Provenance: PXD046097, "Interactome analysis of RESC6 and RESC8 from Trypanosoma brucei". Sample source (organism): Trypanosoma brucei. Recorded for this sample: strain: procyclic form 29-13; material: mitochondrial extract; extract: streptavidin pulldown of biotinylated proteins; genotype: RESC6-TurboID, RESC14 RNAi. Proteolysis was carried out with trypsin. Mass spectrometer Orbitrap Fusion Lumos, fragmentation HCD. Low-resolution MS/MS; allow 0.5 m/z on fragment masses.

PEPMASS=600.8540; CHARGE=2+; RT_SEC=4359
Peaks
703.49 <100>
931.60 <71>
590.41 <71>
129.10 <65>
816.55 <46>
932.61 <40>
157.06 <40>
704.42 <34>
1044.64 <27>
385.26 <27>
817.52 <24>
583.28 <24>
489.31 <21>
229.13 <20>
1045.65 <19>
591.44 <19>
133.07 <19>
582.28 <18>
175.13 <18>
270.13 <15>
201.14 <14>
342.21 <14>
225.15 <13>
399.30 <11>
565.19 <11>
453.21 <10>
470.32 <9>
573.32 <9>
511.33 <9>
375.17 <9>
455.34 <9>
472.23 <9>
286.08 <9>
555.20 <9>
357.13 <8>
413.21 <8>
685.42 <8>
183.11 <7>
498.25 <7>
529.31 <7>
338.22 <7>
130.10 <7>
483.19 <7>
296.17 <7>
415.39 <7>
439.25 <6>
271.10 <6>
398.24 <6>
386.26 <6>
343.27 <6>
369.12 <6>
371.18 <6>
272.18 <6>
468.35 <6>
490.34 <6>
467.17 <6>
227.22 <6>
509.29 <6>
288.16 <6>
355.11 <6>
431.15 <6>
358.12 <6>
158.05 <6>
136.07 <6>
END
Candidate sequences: {"GVLDILTNSLR": "99%"}
Chemical formula: C52H93N15O17 | Theoretical neutral mass: 1199.6874 Da | Error: +5.0 ppm | Bond coverage: 9 of 10 | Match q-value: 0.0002 | Taxon: Trypanosoma brucei | Residues whose order the peaks leave open: G1-V2
Explained peaks: 175.13: y1; 288.16: y2; 375.17: y3; 489.31: y4; 590.41: y5; 703.49: y6; 816.55: y7; 931.60: y8; 1044.64: y9; 157.06: b2; 270.13: b3; 385.26: b4; 498.25: b5; 472.23: y4-NH3; 573.32: y5-NH3; 685.42: y6-H2O; 129.10: a2; 470.32: a5; 386.26: b4 13C; 490.34: y4 13C; 591.44: y5 13C; 704.42: y6 13C; 817.52: y7 13C; 932.61: y8 13C; 1045.65: y9 13C